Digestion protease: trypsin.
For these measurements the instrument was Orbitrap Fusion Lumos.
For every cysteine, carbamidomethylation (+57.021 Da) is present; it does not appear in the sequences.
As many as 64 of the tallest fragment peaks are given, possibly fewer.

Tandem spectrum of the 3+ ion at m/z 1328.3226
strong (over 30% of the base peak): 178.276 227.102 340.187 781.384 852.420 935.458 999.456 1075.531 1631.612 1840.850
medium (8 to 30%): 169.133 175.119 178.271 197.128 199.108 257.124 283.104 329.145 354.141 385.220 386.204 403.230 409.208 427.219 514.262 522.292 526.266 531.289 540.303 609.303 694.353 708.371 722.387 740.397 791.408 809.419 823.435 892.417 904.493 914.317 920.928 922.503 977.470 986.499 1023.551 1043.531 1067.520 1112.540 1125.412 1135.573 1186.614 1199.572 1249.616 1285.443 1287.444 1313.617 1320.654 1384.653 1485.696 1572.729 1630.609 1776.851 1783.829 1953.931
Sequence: SLPEIWTLTYQQNSATPVLGPNSTANSIM(+15.99)ASYQQQK
How sure: high
Not ruled out: -
Monoisotopic mass: 3981.9418 Da; Precursor error: +1.0 ppm; Intensity explained: 72%; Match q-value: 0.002; Neutral mass: 3981.946 Da; Residues the ladder does not order: S1-E4, W6-T16, P17-V18, P21-N22, Q34-K36
Peak identities: 169.133 = internal PV-CO | 197.128 = internal PV | 199.108 = internal TP | 227.102 = internal PE | 257.124 = internal QQ | 340.187 = internal LPE | 385.220 = y3-H2O | 386.204 = y3-NH3 | 403.230 = y3 | 409.208 = b4-H2O | 427.219 = b4 | 514.262 = y4-NH3 | 522.292 = b5-H2O | 526.266 = internal PEIW | 531.289 = y4 | 540.303 = b5 | 694.353 = y5 | 708.371 = b6-H2O | 740.397 = internal PEIWTL | 781.384 = y6 | 809.419 = b7-H2O | 852.420 = y7 | 892.417 = y16^2 | 920.928 = y17^2 | 922.503 = b8-H2O | 935.458 = y8-CH4SO | 977.470 = y18^2 | 999.456 = y8 | 1023.551 = b9-H2O | 1043.531 = y20-CH4SO^2 | 1075.531 = y20^2 | 1112.540 = y9 | 1135.573 = y10-CH4SO | 1186.614 = b10-H2O | 1199.572 = y10 | 1249.616 = y11-CH4SO | 1313.617 = y11 | 1320.654 = y12-CH4SO | 1384.653 = y12 | 1485.696 = y13 | 1572.729 = y14 | 1776.851 = y17-CH4SO | 1783.829 = y16 | 1840.850 = y17 | 1953.931 = y18